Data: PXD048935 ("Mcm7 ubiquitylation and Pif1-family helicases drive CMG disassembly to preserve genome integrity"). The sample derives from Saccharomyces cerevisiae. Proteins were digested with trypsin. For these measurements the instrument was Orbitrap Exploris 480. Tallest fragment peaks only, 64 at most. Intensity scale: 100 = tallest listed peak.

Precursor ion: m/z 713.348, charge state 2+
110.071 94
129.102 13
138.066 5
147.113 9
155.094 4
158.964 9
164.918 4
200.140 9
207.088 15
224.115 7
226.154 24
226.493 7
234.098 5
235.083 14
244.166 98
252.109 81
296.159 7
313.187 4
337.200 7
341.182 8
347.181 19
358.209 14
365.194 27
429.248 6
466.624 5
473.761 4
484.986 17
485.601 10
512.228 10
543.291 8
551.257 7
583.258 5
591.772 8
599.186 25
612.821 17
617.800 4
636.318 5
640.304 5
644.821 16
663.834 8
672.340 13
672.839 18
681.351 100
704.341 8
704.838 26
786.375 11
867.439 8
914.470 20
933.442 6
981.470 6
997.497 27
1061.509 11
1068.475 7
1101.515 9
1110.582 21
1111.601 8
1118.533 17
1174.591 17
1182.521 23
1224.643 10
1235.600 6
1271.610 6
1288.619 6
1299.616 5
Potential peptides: {"HNIM(ox)KNENANPK": "99%"}
Modified residues: oxidation on M4
Monoisotopic mass: 1424.6830 Da
Explained intensity: 73%
Bonds covered: 11 of 11
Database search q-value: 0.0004
From protein: Cell division control protein 53 (CDC53, Q12018)
Position in protein: 353-364
Species: Saccharomyces cerevisiae
Precursor neutral mass: 1424.681 Da
Residues whose order the peaks leave open: none
What each peak is: 681.351 is precursor-CH4SO++, 244.166 is y2, 110.071 is H immonium, 252.109 is b2, 365.194 is b3, 704.838 is precursor-NH3++, 226.154 is y2-H2O, 1182.521 is b10, 914.470 is y8, 347.181 is b3-H2O, 1118.533 is b10-CH4SO, 612.821 is y11-CH4SO++, 1174.591 is y10, 644.821 is y11++, 358.209 is y3, 235.083 is b2-NH3, 129.102 is y1-H2O, 672.340 is y6, 786.375 is y7, 1061.509 is y9, 512.228 is b4, 1224.643 is y11-CH4SO, 147.113 is y1, 341.182 is y3-NH3, 591.772 is b10++, 543.291 is y5, 704.341 is precursor-H2O++, 337.200 is a3, 224.115 is a2, 1271.610 is y11-NH3, 429.248 is y4, 583.258 is b10-NH3++, 640.304 is b11++, 234.098 is b2-H2O